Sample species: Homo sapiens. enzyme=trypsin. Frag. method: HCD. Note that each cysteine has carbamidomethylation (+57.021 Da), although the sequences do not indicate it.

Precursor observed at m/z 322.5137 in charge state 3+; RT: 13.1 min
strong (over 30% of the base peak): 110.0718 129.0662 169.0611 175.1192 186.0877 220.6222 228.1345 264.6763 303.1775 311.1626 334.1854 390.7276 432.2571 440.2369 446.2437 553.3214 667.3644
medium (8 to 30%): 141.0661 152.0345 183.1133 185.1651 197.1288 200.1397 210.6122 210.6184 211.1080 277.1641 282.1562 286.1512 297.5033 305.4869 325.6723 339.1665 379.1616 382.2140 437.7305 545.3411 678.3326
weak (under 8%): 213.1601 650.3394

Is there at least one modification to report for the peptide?
None.

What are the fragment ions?
H immonium = 110.0718, b2-NH3 = 169.0611, y1 = 175.1192, b2 = 186.0877, int. LN-CO = 200.1397, y3^2 = 220.6222, int. LN = 228.1345, y4^2 = 277.1641, y2-NH3 = 286.1512, y2 = 303.1775, y5-NH3^2 = 325.6723, y5^2 = 334.1854, y6-NH3^2 = 382.2140, y6^2 = 390.7276, y3 = 440.2369, y7-NH3^2 = 446.2437, y4 = 553.3214, y5-NH3 = 650.3394, y5 = 667.3644

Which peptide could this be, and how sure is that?
1. GQLNLHQR (confident, 99%)

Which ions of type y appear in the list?
y1, y2, y3, y4, y5 and y6.

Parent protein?
Zinc finger protein 30 homolog (ZFP30, Q9Y2G7), residues 255 to 262.

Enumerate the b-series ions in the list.
b2.